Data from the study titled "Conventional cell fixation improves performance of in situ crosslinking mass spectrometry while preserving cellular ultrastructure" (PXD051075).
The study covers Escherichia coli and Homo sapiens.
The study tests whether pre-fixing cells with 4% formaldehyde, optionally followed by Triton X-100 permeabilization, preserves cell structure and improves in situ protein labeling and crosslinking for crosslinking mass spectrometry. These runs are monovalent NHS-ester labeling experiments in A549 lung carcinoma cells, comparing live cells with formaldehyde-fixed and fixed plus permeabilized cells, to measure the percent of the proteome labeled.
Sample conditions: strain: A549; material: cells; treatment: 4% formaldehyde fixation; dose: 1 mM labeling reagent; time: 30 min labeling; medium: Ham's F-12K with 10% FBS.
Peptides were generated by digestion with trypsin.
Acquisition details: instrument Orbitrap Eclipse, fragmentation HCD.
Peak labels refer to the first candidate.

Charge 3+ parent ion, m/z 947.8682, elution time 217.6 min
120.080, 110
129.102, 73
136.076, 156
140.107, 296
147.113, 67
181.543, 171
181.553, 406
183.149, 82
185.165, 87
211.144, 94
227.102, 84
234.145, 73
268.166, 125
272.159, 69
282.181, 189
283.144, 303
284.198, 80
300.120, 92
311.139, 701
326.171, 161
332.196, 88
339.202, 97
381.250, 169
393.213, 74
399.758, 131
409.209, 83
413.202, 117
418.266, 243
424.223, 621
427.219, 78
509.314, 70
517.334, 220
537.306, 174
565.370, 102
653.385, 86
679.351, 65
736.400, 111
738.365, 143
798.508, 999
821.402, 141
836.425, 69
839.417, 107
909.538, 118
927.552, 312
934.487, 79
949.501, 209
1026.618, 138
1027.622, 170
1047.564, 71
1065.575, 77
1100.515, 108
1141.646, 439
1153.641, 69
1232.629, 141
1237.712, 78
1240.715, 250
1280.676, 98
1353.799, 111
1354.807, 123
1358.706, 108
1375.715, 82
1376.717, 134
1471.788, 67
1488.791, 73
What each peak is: 147.113 [y1 +K], 234.145 [y2 +S], 418.266 [y3 +K(+56.03)], 517.334 [y4 +V], 798.508 [y6 +PK(+56.03)], 399.758 [y6²⁺], 927.552 [y7 +E], 1026.618 [y8 +V], 1141.646 [y9 +D], 1240.715 [y10 +V], 1353.799 [y11 +L], 311.139 [b2 +YF], 424.223 [b3 +I], 537.306 [b4 +L], 836.425 [b7 +PDS], 949.501 [b8 +L], 1375.715 [b12], 1488.791 [b13 +L], 129.102 [y1-H2O], 909.538 [y7-H2O], 283.144 [a2], 509.314 [a4], 183.149 [int LP-CO], 211.144 [int LP], 227.102 [int EP], 272.159 [int K(+56.03)S], 282.181 [int PK(+56.03)], 284.198 [int K(+56.03)V], 300.120 [int PDS], 326.171 [int LPD], 381.250 [int PK(+56.03)V], 413.202 [int LPDS], 427.219 [int PLDT], 565.370 [int PK(+56.03)VK(+56.03)], 653.385 [int PLDTLL], 120.080 [F immonium], 136.076 [Y immonium], 1027.622 [y8 13C], 1354.807 [y11 13C], 1376.717 [b12 13C]
Best match: YFILPDSLPLDTLLVDVEPK(+56.03)VK(+56.03)SK (strong)
Mass error: +0.0 ppm | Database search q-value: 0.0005 | From protein: Small nuclear ribonucleoprotein Sm D1 (SNRPD1, P62314) | Protein's organism: Homo sapiens | Observed mass: 2840.583 Da | Order taken from the database: Y1-F2, P5-S7, P9-T12, P19-K20